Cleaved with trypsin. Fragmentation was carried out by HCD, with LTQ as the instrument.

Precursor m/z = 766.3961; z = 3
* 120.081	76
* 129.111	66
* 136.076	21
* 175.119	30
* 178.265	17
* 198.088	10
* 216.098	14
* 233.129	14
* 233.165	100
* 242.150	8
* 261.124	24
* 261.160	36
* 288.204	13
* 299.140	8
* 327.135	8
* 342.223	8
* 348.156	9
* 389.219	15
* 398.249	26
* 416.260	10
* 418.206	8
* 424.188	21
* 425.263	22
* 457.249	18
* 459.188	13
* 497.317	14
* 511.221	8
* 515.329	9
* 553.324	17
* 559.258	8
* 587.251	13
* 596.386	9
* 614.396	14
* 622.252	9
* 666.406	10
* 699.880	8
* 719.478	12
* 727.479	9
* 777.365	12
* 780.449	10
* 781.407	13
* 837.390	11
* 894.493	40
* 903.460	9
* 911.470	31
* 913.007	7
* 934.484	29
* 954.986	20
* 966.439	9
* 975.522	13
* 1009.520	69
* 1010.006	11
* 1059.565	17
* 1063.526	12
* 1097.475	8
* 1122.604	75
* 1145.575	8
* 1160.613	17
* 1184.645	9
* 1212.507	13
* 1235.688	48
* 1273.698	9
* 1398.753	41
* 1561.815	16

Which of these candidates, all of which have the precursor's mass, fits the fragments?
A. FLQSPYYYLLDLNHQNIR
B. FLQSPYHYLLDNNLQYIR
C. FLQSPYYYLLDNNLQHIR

C (FLQSPYYYLLDNNLQHIR). How many b and y ions match? 14 for A, 8 for B and 18 for C.

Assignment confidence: 99%
Assigned peaks:
| m/z | ion |
|---|---|
| 175.119 | y1 |
| 288.204 | y2 |
| 425.263 | y3 |
| 553.324 | y4 |
| 666.406 | y5 |
| 780.449 | y6 |
| 894.493 | y7 |
| 1009.520 | y8 |
| 1122.604 | y9 |
| 1235.688 | y10 |
| 1398.753 | y11 |
| 699.880 | y11++ |
| 1561.815 | y12 |
| 781.407 | y12++ |
| 911.470 | y14++ |
| 954.986 | y15++ |
| 261.160 | b2 |
| 389.219 | b3 |
| 1010.006 | y16-H2O++ |
| 233.165 | a2 |
| 198.088 | int QS-H2O |
| 216.098 | int QS |
| 233.129 | int PY-CO |
| 242.150 | int LQ |
| 261.124 | int PY |
| 299.140 | int YY-CO |
| 327.135 | int YY |
| 348.156 | int SPY |
| 424.188 | int PYY |
| 511.221 | int SPYY |
| 587.251 | int PYYY |
| 120.081 | immonium F |
| 136.076 | immonium Y |